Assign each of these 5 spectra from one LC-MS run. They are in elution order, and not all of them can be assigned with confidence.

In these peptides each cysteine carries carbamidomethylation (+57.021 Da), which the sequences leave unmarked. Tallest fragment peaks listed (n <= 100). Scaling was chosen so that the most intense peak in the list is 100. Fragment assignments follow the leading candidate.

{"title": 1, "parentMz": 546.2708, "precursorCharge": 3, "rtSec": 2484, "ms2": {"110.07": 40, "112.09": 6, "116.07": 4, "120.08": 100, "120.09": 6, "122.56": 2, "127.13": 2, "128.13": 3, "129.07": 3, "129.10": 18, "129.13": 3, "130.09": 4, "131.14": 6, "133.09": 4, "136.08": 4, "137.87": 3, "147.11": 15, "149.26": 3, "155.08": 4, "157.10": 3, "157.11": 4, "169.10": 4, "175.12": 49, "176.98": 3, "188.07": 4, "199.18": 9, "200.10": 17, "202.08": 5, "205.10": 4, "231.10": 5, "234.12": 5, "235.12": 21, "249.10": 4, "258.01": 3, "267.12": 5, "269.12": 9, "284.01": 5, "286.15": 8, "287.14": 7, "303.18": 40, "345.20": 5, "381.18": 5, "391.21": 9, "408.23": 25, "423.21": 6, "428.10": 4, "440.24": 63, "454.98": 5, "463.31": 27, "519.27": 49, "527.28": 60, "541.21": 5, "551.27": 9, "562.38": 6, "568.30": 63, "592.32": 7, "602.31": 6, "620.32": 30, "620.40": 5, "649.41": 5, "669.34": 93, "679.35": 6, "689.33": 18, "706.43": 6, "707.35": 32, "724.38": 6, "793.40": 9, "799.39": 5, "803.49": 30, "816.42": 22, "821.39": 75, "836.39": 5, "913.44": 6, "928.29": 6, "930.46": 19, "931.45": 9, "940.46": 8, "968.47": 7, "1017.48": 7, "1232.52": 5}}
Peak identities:
175.12,y1+
303.18,y2+
440.24,y3+
568.30,y4+
669.34,y5+
816.42,y6+
930.46,y7+
1017.48,y8+
391.21,b3+
519.27,b4+
620.32,b5+
707.35,b6+
821.39,b7+
157.11,y1-H2O+
286.15,y2-NH3+
423.21,y3-NH3+
551.27,y4-NH3+
799.39,y6-NH3+
913.44,y7-NH3+
602.31,b5-H2O+
689.33,b6-H2O+
592.32,a5+
679.35,a6+
793.40,a7+
202.08,internal SN
110.07,imm. H
112.09,imm. R-NH3
120.08,imm. F
Proposed peptides: {"RFSQTSNFTQHQR": "99%"}

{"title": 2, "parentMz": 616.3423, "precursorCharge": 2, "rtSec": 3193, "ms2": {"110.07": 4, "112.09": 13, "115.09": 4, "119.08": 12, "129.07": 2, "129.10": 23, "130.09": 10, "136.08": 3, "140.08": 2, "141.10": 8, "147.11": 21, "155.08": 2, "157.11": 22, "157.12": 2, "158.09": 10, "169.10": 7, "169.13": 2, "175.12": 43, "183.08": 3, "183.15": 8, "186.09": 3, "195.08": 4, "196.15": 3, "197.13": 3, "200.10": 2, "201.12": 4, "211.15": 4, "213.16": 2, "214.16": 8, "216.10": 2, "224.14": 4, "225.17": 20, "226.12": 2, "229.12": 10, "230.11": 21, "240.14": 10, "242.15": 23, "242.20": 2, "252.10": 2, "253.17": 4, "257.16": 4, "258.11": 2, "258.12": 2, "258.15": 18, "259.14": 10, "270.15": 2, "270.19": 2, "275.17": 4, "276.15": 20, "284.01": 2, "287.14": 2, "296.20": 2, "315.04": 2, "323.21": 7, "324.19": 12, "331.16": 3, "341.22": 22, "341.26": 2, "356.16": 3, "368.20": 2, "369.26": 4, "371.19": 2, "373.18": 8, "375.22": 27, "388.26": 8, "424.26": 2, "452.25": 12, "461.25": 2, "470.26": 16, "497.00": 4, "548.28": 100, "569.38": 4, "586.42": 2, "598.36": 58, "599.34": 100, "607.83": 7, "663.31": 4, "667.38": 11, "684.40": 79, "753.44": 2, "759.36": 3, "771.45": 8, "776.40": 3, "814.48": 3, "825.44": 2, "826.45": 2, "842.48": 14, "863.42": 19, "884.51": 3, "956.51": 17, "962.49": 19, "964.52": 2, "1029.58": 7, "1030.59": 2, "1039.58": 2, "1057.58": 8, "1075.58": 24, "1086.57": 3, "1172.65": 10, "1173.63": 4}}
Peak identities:
175.12,y1+
461.25,y4+
548.28,y5+
663.31,y6+
776.40,y7+
863.42,y8+
962.49,y9+
1075.58,y10+
270.19,b2+
369.26,b3+
569.38,b5+
684.40,b6+
771.45,b7+
842.48,b8+
956.51,b9+
1057.58,b10+
157.11,y1-H2O+
158.09,y1-NH3+
259.14,y2-NH3+
373.18,y3-NH3+
759.36,y7-NH3+
253.17,b2-NH3+
667.38,b6-NH3+
825.44,b8-NH3+
242.20,a2+
341.26,a3+
814.48,a8+
1029.58,a10+
607.83,precursor-NH3++
287.14,internal ANT
112.09,imm. R-NH3
Proposed peptides: {"RIVSLDSANTR": "99%"}

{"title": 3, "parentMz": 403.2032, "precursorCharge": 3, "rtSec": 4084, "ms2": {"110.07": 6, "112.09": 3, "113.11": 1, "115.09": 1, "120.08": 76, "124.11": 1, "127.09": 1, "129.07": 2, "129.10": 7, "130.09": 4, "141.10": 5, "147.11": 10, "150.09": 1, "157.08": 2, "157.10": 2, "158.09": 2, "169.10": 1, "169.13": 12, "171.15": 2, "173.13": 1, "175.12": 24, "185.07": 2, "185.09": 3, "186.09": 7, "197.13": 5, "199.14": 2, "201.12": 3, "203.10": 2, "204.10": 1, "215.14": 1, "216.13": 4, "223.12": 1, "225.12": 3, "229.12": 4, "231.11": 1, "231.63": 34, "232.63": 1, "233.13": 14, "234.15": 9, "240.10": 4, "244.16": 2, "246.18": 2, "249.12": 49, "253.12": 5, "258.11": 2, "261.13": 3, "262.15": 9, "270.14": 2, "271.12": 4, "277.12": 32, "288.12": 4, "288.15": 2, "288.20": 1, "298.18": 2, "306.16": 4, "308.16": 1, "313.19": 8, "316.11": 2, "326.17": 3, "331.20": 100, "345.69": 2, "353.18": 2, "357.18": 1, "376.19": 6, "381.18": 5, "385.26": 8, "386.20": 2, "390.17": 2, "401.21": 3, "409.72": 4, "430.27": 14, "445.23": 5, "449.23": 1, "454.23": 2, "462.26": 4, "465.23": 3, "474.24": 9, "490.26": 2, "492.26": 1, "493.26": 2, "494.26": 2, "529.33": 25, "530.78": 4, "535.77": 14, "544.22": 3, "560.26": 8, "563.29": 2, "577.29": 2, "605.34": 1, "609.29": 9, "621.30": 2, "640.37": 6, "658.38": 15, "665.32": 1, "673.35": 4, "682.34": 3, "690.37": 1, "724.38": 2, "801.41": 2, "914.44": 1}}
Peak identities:
175.12,y1+
462.26,y3+
231.63,y3++
577.29,y4+
690.37,y5+
345.69,y5++
409.72,y6++
474.24,y7++
530.78,y8++
261.13,b2+
390.17,b3+
158.09,y1-NH3+
445.23,y3-NH3+
223.12,y3-NH3++
560.26,y4-NH3+
673.35,y5-NH3+
801.41,y6-NH3+
401.21,y6-NH3++
465.23,y7-H2O++
197.13,b2-CH4SO+
326.17,b3-CH4SO+
454.23,b4-CH4SO+
682.34,b6-CH4SO+
233.13,a2+
112.09,imm. R-NH3
Proposed peptides: {"M[+15.9949]LEQLDMRR": "99%"}

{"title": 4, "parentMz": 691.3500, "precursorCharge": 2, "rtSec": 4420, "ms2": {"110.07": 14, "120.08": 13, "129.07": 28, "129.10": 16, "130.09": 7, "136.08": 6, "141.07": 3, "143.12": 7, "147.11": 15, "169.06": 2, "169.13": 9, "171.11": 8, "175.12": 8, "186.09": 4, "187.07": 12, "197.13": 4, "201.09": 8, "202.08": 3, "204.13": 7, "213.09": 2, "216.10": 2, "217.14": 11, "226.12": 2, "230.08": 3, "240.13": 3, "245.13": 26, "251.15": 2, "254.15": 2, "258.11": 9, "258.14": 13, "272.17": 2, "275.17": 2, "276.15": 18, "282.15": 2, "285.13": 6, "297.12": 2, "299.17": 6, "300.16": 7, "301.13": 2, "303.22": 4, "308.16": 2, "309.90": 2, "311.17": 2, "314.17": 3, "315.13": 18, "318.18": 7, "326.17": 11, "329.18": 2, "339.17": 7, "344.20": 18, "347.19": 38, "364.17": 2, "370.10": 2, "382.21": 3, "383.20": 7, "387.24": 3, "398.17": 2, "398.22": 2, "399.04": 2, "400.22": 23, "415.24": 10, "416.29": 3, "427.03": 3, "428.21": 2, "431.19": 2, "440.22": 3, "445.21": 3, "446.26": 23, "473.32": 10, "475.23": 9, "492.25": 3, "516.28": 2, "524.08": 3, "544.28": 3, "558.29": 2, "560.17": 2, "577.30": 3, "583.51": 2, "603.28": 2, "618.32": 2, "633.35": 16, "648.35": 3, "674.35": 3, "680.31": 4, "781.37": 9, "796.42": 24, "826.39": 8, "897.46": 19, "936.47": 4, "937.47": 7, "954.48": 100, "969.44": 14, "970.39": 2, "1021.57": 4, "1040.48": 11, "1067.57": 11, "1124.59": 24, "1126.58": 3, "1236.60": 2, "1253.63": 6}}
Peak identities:
147.11,y1+
303.22,y2+
473.32,y4+
633.35,y5+
796.42,y6+
897.46,y7+
954.48,y8+
1067.57,y9+
1124.59,y10+
1253.63,y11+
129.07,b2+
258.11,b3+
315.13,b4+
428.21,b5+
129.10,y1-H2O+
130.09,y1-NH3+
936.47,y8-H2O+
1236.60,y11-NH3+
618.32,y11-H2O++
297.12,b4-H2O+
400.22,a5+
282.15,internal EGL-H2O
300.16,internal EGL
329.18,internal GLGT
136.08,imm. Y
Proposed peptides: {"GAEGLGTYCGLRK": "99%"}

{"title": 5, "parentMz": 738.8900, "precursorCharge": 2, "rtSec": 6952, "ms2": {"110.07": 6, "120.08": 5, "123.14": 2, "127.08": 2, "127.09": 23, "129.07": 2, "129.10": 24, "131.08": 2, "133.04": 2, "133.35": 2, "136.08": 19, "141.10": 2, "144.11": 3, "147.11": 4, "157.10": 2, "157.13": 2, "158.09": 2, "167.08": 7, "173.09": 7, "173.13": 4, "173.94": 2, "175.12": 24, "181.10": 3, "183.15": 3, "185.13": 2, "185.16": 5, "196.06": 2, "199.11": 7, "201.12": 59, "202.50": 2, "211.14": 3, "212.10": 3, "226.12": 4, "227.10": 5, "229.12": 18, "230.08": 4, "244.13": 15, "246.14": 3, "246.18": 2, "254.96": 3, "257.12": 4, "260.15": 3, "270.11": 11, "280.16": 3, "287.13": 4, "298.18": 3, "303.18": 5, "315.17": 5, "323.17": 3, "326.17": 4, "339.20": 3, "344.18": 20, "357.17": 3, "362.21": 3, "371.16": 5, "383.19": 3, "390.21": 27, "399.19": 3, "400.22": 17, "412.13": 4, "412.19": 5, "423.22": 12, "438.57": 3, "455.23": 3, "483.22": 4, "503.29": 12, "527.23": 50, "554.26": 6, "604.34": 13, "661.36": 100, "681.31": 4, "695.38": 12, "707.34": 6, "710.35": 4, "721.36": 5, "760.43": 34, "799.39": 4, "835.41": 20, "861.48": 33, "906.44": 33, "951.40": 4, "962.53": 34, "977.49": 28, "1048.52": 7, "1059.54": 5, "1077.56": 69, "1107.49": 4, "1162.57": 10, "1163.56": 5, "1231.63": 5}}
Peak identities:
175.12,y1+
303.18,y2+
390.21,y3+
503.29,y4+
604.34,y5+
661.36,y6+
760.43,y7+
861.48,y8+
962.53,y9+
1077.56,y10+
229.12,b2+
400.22,b3+
158.09,y1-NH3+
1059.54,y10-H2O+
1231.63,y11-NH3+
383.19,b3-NH3+
799.39,b7-NH3+
201.12,a2+
129.10,internal VG-CO
157.10,internal VG
287.13,internal K[+43.0058]D
Proposed peptides: {"DIK[+43.0058]DTTVGTLSQR": "70%", "[+43.0058]-DIKDTTVGTLSQR": "25%"}
The doubt is over which residue is modified.
Probably co-isolated: TAAANAAAGAAENAFR (2+, m/z 738.86): b2+ 173.09, b3+ 244.13, b4+ 315.17, y8+ 835.41, y9+ 906.44, y10+ 977.49, y11+ 1048.52

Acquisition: The sample was sourced from Homo sapiens. Recorded for this sample: strain: HEK293T; material: cells; method: Q Exactive, data-dependent MS/MS. enzyme=trypsin. Precursors were fragmented using HCD.